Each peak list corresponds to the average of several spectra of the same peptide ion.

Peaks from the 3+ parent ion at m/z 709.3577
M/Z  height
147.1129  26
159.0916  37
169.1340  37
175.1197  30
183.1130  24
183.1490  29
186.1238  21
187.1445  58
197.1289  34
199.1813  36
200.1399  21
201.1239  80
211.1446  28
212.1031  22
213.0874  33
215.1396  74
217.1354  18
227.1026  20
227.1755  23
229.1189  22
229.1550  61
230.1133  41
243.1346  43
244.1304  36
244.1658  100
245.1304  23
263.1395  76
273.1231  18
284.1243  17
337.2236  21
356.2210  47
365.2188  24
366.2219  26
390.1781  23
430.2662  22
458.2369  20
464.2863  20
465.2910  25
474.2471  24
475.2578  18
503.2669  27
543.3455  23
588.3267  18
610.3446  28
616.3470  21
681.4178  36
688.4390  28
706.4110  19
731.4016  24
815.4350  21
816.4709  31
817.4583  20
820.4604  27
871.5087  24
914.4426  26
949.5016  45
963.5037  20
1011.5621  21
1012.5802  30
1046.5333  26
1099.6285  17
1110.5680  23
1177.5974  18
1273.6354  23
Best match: DIPDIDALYFTMLNSNKR 0.90
Calculated mass: 2125.0514 Da | Share of listed intensity explained: 17% | Stretches of unproven order: D1-I2, P3-L8, T11-M12, L13-K17
Explained peaks: 175.1197: y1+; 731.4016: y6+; 366.2219: y6++; 963.5037: y8+; 1110.5680: y9+; 1273.6354: y10+; 949.5016: y16++; 229.1189: b2+; 244.1304: y4-NH3++; 201.1239: a2+

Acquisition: The material is from Escherichia coli. Fragmentation was done with HCD.